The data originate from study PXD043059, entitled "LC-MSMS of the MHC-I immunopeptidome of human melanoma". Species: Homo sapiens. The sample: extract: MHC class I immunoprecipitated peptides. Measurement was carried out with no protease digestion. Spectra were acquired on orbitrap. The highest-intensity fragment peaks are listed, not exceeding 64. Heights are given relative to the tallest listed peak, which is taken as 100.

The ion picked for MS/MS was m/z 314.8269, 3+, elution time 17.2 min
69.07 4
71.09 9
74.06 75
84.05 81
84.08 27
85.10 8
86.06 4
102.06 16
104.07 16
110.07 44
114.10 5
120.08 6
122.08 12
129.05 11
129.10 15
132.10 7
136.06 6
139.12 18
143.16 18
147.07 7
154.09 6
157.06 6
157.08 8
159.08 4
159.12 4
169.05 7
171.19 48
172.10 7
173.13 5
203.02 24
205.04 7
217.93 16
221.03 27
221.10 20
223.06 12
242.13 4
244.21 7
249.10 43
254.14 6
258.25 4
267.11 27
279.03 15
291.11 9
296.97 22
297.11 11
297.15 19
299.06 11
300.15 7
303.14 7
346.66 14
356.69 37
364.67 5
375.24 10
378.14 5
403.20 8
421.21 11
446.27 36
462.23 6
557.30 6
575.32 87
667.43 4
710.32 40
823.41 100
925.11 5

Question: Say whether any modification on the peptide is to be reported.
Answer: No, none to report.

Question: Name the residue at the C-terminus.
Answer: Leucine or isoleucine (L/I).

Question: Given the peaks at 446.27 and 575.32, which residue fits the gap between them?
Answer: For a gap of 129.05, the match is glutamate (E), with residue mass 129.04.

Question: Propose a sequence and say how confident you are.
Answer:
1) TEHEARSI	near certain

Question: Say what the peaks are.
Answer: y7-H2O+ (823.41), y5+ (575.32), E-H2O immonium (84.05), a1+ (74.06), H immonium (110.07), y6++ (356.69), y4+ (446.27), E immonium (102.06), y7++ (421.21), y3+ (375.24), y1+ (132.10), y5-H2O+ (557.30)

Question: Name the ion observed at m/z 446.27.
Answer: The peak at m/z 446.27 is y4+: the last 4 residues (ARSI), charge 1+.